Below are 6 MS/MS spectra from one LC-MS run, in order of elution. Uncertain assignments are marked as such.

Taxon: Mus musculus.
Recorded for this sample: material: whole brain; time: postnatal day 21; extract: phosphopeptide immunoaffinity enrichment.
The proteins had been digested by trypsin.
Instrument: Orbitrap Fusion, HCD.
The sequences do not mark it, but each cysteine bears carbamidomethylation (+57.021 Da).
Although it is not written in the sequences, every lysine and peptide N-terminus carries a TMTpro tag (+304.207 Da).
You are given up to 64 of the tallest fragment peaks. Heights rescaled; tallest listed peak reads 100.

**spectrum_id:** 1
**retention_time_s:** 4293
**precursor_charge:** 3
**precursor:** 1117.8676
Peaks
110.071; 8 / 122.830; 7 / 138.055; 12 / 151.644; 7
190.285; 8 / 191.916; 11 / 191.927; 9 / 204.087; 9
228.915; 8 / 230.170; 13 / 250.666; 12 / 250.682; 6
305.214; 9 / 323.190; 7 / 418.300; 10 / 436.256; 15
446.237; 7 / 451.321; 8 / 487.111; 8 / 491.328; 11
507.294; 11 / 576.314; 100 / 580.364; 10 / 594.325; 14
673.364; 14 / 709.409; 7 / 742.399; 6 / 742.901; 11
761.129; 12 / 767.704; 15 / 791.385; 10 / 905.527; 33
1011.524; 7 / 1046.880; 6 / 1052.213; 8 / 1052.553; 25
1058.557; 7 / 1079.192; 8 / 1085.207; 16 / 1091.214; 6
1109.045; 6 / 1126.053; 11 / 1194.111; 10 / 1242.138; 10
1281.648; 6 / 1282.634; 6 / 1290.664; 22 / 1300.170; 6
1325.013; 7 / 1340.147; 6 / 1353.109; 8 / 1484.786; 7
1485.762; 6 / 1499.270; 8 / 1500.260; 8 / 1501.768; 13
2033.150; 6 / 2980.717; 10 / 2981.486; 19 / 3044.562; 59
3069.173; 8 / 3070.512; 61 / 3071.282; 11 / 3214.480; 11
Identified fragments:
y1: 451.32
y2: 580.36
y3: 709.41
y5: 905.53
y10++: 791.39
b1: 436.26
b2: 507.29
y10-H3PO4++: 742.40
y21-H3PO4++: 1242.14
y22-H3PO4++: 1290.66
b3-H3PO4: 576.31
b4-H3PO4: 673.36
b8-H3PO4: 1011.52
parent-H3PO4+++: 1085.21
Imm-H: 110.07
intact tag: 305.21
y10-H3PO4++ M+1: 742.90
Top candidate: MAS[+79.9663]PPPSGPPSAAHTPFHQS[+79.9663]PVEEK
Assignment confidence: 80%
Neutral mass: 3350.581 Da

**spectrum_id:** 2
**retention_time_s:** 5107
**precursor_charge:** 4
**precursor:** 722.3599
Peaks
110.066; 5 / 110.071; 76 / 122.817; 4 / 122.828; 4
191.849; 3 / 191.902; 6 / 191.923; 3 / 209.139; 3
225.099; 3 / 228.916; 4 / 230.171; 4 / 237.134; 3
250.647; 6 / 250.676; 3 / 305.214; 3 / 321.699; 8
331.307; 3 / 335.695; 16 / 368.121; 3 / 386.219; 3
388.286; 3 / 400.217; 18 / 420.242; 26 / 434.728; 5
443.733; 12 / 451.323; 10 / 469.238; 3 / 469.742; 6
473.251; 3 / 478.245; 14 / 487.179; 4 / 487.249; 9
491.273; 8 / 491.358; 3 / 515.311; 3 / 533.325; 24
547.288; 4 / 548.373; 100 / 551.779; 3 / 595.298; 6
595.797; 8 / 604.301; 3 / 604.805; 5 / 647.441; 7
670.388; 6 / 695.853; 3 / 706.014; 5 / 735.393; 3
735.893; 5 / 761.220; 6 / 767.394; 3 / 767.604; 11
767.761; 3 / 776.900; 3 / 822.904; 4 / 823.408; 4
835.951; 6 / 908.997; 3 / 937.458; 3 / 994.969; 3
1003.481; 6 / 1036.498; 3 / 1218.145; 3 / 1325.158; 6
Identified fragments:
y1: 451.32
y2: 548.37
y3: 647.44
b1: 420.24
b2: 533.33
b3: 670.39
b3++: 335.70
b4++: 400.22
b2-H2O: 515.31
b5-H3PO4++: 434.73
b6-H3PO4++: 478.25
b7-H3PO4++: 551.78
b8-H3PO4++: 595.30
HV-CO internal: 209.14
HV internal: 237.13
DDH internal: 368.12
Imm-H: 110.07
intact tag: 305.21
b8-H3PO4++ M+1: 595.80
Top candidate: DLHES[+79.9663]SFSLSGSQIDDHVPK
Assignment confidence: 45%
Lower-ranked matches: DLHESS[+79.9663]FSLSGSQIDDHVPK - 40%
Species: Mus musculus
Neutral mass: 2885.410 Da

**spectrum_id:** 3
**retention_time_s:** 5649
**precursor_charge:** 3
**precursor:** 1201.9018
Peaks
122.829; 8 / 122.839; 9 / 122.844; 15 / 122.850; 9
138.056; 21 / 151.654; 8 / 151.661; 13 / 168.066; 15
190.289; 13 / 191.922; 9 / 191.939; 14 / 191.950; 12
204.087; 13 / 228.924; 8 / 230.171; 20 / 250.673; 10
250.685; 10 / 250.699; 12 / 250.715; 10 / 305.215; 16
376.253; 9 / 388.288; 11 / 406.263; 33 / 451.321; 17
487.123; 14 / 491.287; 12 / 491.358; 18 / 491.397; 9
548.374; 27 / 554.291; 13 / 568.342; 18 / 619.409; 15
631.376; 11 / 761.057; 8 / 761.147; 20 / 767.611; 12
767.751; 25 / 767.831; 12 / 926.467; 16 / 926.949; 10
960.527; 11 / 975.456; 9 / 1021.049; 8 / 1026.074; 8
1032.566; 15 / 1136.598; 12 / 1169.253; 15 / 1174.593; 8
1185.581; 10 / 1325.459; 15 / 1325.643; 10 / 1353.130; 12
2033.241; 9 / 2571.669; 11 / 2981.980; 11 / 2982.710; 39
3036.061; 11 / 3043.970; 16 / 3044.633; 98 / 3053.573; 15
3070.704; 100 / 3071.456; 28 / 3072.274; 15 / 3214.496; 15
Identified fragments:
y1: 451.32
y2: 548.37
y15++: 975.46
b1: 406.26
b3: 631.38
b6: 960.53
b9: 1325.64
y15-H3PO4++: 926.47
parent-H3PO4+++: 1169.25
intact tag: 305.22
Top candidate: TPQSLEM[+15.9949]M[+15.9949]AIESPPPSEPAAAECQS[+79.9663]PK
Assignment confidence: 85%
Modifications: oxidation on M7, oxidation on M8 and phosphorylation on S25
Precursor error: -0.1 ppm
Species: Mus musculus
Neutral mass: 3602.684 Da
Stretches of unproven order: P2-Q3, S4-E6, M7-A9, I10-S12, P13-S25

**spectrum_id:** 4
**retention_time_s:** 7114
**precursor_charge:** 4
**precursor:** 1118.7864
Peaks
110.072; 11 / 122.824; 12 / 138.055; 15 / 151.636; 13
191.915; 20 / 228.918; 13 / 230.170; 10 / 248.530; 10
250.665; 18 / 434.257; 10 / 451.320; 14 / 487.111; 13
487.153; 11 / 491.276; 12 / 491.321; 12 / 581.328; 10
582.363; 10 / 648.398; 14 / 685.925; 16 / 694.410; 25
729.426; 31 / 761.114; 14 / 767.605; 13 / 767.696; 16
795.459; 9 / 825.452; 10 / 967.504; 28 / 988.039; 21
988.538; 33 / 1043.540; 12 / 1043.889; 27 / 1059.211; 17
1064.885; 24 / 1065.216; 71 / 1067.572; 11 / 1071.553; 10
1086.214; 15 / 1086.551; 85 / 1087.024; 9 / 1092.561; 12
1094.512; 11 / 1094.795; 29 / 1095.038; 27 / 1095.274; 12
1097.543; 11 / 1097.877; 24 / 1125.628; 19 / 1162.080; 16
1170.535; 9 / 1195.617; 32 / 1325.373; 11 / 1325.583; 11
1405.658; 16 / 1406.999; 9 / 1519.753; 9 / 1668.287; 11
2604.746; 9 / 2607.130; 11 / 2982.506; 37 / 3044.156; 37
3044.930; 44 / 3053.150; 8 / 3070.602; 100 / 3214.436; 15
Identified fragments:
y1: 451.32
y2: 582.36
y5: 825.45
y7++: 685.93
b1: 434.26
b2: 581.33
b3: 694.41
b4: 795.46
b6: 967.50
b8: 1195.62
y15-NH3++: 1162.08
Imm-H: 110.07
Top candidate: EFITGDVEPTDAES[+79.9663]AWHSENEEEDKLAGDMK
Assignment confidence: 35%
Lower-ranked matches: EFITGDVEPTDAESAWHS[+79.9663]ENEEEDKLAGDMK - 35%; EFITGDVEPT[+79.9663]DAESAWHSENEEEDKLAGDMK - 20%
Species: Mus musculus
Neutral mass: 4471.116 Da

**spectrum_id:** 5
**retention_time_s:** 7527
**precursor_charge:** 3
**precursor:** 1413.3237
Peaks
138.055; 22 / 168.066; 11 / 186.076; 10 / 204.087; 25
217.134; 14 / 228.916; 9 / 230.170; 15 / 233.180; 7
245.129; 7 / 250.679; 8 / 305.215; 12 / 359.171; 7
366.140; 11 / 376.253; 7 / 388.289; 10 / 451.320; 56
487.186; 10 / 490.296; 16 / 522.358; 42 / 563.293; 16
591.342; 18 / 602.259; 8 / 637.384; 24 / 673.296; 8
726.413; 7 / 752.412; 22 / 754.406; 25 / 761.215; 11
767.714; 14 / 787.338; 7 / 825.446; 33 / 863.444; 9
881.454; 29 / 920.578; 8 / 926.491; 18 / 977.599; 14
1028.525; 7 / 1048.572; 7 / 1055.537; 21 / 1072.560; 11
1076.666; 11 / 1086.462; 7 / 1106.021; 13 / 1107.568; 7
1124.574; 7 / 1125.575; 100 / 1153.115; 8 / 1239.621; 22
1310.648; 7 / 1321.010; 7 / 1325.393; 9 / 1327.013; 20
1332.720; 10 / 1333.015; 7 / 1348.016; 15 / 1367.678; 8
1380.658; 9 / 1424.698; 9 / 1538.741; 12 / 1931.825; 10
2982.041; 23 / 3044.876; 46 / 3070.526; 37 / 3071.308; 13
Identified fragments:
y1: 451.32
y6: 920.58
y7: 977.60
y8: 1076.67
y17++: 1048.57
b1: 376.25
parent-H3PO4+++: 1380.66
intact tag: 305.22
Top candidate: AEETGM[+15.9949]S[+79.9663]SEDDGLPRS[+79.9663]PPEMSLLHDVGPGTTIK
Assignment confidence: 20%
Lower-ranked matches: AEET[+79.9663]GM[+15.9949]SSEDDGLPRS[+79.9663]PPEMSLLHDVGPGTTIK - 15%; AEETGM[+15.9949]SS[+79.9663]EDDGLPRS[+79.9663]PPEMSLLHDVGPGTTIK - 10%
Neutral mass: 4236.949 Da

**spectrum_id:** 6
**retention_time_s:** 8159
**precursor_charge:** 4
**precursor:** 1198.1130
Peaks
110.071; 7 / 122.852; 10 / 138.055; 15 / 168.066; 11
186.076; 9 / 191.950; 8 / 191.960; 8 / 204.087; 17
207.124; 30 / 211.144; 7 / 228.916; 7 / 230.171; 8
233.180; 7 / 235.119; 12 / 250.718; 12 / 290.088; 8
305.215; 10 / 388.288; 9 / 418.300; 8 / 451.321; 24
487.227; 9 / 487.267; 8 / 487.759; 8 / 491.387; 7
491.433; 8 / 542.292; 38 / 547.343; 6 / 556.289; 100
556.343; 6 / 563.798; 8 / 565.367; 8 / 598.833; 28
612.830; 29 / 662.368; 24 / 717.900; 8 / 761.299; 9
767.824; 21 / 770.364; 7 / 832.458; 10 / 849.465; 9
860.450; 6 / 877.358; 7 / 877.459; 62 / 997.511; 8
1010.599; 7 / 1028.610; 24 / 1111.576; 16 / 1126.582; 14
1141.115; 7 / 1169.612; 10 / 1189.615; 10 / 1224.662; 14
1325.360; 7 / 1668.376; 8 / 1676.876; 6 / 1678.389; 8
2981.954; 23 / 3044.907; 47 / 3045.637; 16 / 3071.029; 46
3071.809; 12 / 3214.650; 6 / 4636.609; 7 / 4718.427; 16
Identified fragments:
y1: 451.32
y2: 565.37
y7: 1126.58
y7++: 563.80
b1: 418.30
b2: 547.34
b3: 662.37
b5: 877.46
b7: 1111.58
b7++: 556.29
b8: 1224.66
b8++: 612.83
b10++: 717.90
b15++: 997.51
y7-H3PO4: 1028.61
a5: 849.47
Imm-H: 110.07
intact tag: 305.22
Top candidate: IEDSQPHIPLIDDTDLEEDAALKQNSS[+79.9663]PPSS[+79.9663]LNK
Assignment confidence: 45%
Lower-ranked matches: IEDSQPHIPLIDDTDLEEDAALKQNSS[+79.9663]PPS[+79.9663]SLNK - 35%; IEDSQPHIPLIDDTDLEEDAALKQNS[+79.9663]SPPSS[+79.9663]LNK - 5%; IEDSQPHIPLIDDTDLEEDAALKQNS[+79.9663]SPPS[+79.9663]SLNK - 5%
Species: Mus musculus
Neutral mass: 4788.423 Da